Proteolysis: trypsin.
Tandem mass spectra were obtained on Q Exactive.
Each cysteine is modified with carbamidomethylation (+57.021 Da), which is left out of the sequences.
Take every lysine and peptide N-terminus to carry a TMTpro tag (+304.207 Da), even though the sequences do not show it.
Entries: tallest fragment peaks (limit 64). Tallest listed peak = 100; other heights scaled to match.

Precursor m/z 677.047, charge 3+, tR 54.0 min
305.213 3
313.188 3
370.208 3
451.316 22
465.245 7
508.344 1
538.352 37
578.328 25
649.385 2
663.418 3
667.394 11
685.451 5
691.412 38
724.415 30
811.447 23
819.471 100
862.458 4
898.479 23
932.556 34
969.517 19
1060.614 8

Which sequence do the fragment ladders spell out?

The precursor at m/z 677.047, charge 3+, has a neutral mass of 2028.119 Da.

y ions, from the C-terminus, starting at water plus a proton (19.018):
y1 451.316: +432.298 = K(+304.21)
y2 538.352: +87.036 = S
y3 667.394: +129.042 = E
y4 724.415: +57.021 = G
y5 811.447: +87.032 = S
y6 898.479: +87.032 = S
y7 969.517: +71.038 = A
MH+ - last y ion: 1059.61 = unidentified residues

With a proton (1.007) as the starting point, the b ladder from the N-terminus reads:
b1 465.245: +464.238 = C(+57.02) with the terminal +304.21
b2 578.328: +113.083 = L/I
b3 691.412: +113.084 = L/I
b4 819.471: +128.059 = Q
b5 932.556: +113.085 = L/I
b6 1060.614: +128.058 = Q

For the matched peptide, CLLQIQASSGESK, the calculated mass is 2028.117 Da. These steps cannot tell L from I.

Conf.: 0.99
Explained peaks: whole tag (305.213); internal IQA (313.188); internal QIQ (370.208); y1+ (451.316); b1+ (465.245); y2+ (538.352); b2+ (578.328); y3-H2O+ (649.385); a3+ (663.418); y3+ (667.394); b3+ (691.412); y4+ (724.415); y5+ (811.447); b4+ (819.471); y6+ (898.479); b5+ (932.556); y7+ (969.517); b6+ (1060.614)